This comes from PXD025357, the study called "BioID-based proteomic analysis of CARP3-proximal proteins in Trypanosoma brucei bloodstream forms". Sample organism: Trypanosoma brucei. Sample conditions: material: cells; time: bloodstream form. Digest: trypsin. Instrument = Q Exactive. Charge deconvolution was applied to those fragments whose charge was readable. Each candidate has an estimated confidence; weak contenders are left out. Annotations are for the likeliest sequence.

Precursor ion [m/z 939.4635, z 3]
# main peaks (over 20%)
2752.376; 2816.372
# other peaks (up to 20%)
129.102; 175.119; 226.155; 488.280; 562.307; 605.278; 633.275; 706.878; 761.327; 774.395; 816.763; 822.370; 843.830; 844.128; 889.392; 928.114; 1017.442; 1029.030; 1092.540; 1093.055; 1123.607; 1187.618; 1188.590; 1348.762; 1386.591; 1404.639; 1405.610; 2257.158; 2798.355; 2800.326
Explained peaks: y1 +R 175.119 | y4 +ALE 488.280 | y10 1187.618 | y12^2+ +PK 706.878 | y19^2+ 1092.540 | b5 633.275 | b6 +Q 761.327 | b7 +Q 889.392 | b8 +Q 1017.442 | b12 1404.639 | y10-CH4SO 1123.607 | y12-CH4SO 1348.762 | y20-CH4SO 2257.158 | b12-H2O 1386.591 | a5 605.278 | p 2816.372
Matches:
  (pyro)-QQQQHQQQQTSAPKPM(ox)LVNEALER: fairly confident
PTMs: cyclisation to pyroglutamate on the N-terminus and oxidation on M16
Molecular formula: C117H190N38O41S
Monoisotopic mass: 2815.3671 Da
Precursor mass error: +0.5 ppm
Backbone bonds with an ion: 8 of 23
Taxon: Trypanosoma brucei